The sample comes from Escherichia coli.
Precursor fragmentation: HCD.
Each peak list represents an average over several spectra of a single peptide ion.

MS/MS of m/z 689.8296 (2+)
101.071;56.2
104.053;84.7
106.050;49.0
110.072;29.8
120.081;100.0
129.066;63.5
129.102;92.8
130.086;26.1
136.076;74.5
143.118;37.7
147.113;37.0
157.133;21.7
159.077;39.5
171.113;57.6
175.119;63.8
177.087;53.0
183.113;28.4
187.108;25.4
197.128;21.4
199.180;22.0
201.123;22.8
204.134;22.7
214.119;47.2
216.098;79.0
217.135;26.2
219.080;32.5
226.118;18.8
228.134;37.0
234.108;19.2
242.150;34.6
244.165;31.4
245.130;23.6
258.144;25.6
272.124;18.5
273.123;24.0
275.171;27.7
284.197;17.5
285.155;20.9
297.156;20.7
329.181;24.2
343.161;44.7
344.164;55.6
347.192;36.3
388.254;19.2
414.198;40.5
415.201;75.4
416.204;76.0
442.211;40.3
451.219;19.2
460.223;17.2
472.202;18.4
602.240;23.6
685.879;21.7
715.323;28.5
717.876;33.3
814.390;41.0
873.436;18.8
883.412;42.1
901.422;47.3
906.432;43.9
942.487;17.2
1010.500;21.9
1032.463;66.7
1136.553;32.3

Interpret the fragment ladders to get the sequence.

At charge 2+, a precursor m/z of 689.8296 gives a neutral mass of 1377.645 Da.

Reading from the C-terminal end, the y series starts at water plus a proton (19.018):
y1 106.050: +87.032 = S
y2 177.087: +71.037 = A
y3 234.108: +57.021 = G
y4 347.192: +113.084 = L/I
The gap from the last y ion to the whole peptide (MH+) is 1031.46, which corresponds to an unresolved gap

The b ladder begins at 1.007 (a proton) and is read from the N-terminus:
b 602.240: +601.233 = an unresolved gap
b 715.323: +113.083 = L/I
b 814.390: +99.067 = V
b 901.422: +87.032 = S
b 1032.463: +131.041 = M

Combined: (601.233 Da)LVSMLGAS. These steps give only the mass of each gap. Leu and Ile weigh the same, so both are written L.

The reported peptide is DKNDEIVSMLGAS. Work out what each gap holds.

DKNDE weighs 601.234, for the gap of 601.233.
The peptide's calculated mass is 1377.645 Da.

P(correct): 0.99
Peaks accounted for: imm M (104.053) | y3-H2O (216.098) | b9 (1032.463) | y2 (177.087) | y1 (106.050) | b8 (901.422) | b8-H2O (883.412) | b7 (814.390) | b8-H2O++ (442.211) | y2-H2O (159.077) | y4 (347.192) | int. LGA (242.150) | b6 (715.323) | y4-H2O (329.181) | b5 (602.240) | y3 (234.108) | b8++ (451.219) | b2-H2O (226.118) | a8 (873.436) | int. NDEI (472.202) | y5-H2O (460.223)